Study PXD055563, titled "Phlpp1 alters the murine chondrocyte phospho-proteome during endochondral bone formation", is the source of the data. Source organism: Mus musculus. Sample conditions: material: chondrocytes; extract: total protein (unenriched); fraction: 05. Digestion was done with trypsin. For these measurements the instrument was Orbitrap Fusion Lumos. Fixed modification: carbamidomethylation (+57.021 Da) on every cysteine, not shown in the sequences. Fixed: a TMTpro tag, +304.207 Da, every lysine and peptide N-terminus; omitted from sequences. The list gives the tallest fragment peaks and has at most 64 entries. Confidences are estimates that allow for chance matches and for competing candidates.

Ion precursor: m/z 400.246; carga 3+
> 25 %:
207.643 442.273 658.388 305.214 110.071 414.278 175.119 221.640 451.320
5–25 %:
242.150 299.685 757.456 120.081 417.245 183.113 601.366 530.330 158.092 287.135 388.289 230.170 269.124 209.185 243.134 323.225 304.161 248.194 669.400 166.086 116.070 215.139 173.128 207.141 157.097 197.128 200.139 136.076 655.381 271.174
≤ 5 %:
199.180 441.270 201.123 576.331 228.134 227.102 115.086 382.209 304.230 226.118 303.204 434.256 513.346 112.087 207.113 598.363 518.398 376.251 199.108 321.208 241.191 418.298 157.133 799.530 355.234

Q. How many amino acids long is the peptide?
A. The peptide is 8 residues long.

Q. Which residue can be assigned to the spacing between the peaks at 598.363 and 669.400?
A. Gap: 71.037 | Match: alanine (A) | Residue mass: 71.037

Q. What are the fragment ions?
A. [(110.071, "imm H"), (112.087, "imm R-NH3"), (157.097, "int(VG)"), (158.092, "y1-NH3"), (175.119, "y1"), (215.139, "int(LE-CO)"), (221.640, "b1²⁺"), (228.134, "int(VGA)"), (242.150, "int(GAL)"), (243.134, "int(LE)"), (271.174, "b2²⁺"), (287.135, "y2-NH3"), (299.685, "b3²⁺"), (304.161, "y2"), (305.214, "whole tag"), (355.234, "int(GALL)"), (414.278, "a1"), (417.245, "y3"), (442.273, "b1"), (513.346, "a2"), (530.330, "y4"), (598.363, "b3"), (601.366, "y5"), (658.388, "y6"), (669.400, "b4"), (757.456, "y7")]

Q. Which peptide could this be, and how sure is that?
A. HVGALLER
Chance of being right: 99%

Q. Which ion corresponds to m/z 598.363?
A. The identity of the m/z 598.363 peak is b3: the first 3 residues (HVG), charge 1+.